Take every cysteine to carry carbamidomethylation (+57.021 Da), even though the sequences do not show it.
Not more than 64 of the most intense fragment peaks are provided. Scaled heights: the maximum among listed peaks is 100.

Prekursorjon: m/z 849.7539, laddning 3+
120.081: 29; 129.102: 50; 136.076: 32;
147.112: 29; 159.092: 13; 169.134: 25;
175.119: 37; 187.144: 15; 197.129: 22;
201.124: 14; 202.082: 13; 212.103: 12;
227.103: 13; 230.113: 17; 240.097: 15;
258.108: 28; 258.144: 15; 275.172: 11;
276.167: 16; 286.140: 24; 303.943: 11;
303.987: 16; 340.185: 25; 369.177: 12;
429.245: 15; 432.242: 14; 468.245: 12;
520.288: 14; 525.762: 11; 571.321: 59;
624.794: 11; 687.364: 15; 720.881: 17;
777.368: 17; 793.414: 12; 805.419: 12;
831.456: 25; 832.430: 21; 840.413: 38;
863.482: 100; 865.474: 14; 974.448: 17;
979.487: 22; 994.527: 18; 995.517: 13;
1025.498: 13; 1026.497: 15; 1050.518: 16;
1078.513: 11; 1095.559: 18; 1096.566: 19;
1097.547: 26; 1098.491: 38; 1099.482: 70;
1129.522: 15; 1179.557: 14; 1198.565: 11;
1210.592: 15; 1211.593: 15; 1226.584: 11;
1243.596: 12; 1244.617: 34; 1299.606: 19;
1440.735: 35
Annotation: y1+ 175.119, y2+ 276.167, y4+ 520.288, y7+ 863.482, y7++ 432.242, y8+ 994.527, y9+ 1095.559, y10+ 1210.592, b9+ 793.414, b11+ 979.487, b12+ 1050.518, b12++ 525.762, b13+ 1179.557, b17++ 777.368, b10-H2O+ 832.430, b14-H2O++ 624.794, internal GEA-H2O 240.097, internal GEA 258.108, imm. F 120.081, y9+ isotope 1096.566, y10+ isotope 1211.593
ID: KGPPLGGGEGEAESADTMPFVMLTR, probability 0.90
Chemical formula: C109H175N29O37S2
Calculated monoisotopic mass: 2546.2145 Da
Mass error: +9.9 ppm
Intensity explained: 34%
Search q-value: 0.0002
Observed mass: 2546.240 Da
Order not shown by the fragments: K1-E9, G10-E11, S14-A15, P19-V21, M22-L23

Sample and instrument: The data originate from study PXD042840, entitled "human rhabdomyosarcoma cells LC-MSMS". The sample was prepared from Homo sapiens. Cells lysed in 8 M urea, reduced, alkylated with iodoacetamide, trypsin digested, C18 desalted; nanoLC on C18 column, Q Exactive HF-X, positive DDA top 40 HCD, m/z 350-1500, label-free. Sample details: run type: blank. The protease used was trypsin. Spectra were acquired by HCD fragmentation.